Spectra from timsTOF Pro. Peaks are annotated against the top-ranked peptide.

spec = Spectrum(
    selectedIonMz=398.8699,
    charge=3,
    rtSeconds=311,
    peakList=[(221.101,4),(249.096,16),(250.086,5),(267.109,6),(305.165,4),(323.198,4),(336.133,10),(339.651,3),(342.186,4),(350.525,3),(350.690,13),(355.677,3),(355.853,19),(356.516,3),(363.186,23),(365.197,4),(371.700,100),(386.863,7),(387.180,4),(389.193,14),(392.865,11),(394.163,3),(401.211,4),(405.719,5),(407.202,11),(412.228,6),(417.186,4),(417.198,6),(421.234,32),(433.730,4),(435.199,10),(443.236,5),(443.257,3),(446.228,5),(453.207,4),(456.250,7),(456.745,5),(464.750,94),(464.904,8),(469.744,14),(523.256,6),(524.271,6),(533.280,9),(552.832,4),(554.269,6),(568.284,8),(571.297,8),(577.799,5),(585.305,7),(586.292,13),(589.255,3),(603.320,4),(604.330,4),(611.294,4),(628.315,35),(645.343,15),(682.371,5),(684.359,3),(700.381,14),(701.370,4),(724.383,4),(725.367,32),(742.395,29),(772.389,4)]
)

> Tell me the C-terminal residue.
Residue: arginine (R).

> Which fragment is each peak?
645.343 y5, 742.395 y6 +P, 371.700 y6++, 421.234 y7++ +V, 464.750 y8++ +S, 533.280 y9++ +H, 355.853 y9+++, 267.109 b2 +EH, 453.207 b4 +SV, 446.228 b8++, 443.236 y3-NH3, 571.297 y4-NH3, 628.315 y5-NH3, 724.383 y6-H2O, 725.367 y6-NH3, 363.186 y6-NH3++, 412.228 y7-H2O++, 524.271 y9-H2O++, 249.096 b2-H2O, 336.133 b3-H2O, 435.199 b4-H2O, 392.865 parent-H2O+++, 342.186 int GQR, 568.284 int PGQRE

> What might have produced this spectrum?
EHSVPGQRER
Assignment confidence: 0.99
Competing matches: none